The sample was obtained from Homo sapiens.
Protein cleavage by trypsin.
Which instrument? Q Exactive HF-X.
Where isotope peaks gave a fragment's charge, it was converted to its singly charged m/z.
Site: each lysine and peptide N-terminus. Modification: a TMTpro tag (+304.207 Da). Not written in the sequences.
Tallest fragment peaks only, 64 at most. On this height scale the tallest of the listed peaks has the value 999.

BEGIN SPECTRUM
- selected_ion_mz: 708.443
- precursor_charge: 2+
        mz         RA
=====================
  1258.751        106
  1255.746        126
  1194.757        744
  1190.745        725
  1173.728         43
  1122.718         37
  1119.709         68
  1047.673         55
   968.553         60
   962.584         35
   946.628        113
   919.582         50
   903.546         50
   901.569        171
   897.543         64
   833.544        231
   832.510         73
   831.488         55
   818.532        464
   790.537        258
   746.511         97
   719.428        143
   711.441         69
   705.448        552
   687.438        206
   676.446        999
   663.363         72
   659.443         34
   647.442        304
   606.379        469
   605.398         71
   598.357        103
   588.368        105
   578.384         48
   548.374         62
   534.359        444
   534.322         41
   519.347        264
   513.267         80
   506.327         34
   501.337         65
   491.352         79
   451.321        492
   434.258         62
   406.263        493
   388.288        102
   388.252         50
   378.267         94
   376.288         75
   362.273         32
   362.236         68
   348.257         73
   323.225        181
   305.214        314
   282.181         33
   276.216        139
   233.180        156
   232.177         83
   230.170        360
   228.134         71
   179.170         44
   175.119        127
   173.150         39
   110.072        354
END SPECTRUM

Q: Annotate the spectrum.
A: y1 +K (451.321); y2 +M(+15.99) (598.357); y3 +I (711.441); y5 +SV (897.543); b1 +T (406.263); b2 +I (519.347); b3 +S (606.379); b4 +V (705.448); b5 +I (818.532); y2-64 (534.359); y3-64 (647.442); y4-64 (746.511); y5-64 (833.544); y6-64 (946.628); b2-18 (501.337); b3-18 (588.368); b4-18 (687.438); b6-64 (901.569); a1 (378.267); a2 (491.352); a3 (578.384); a5 (790.537); prec-64^2 (676.446); cleaved tag (305.214)

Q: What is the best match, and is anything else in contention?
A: TISVIM(+15.99)K (confidence 99%)

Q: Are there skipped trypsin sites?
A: No, none.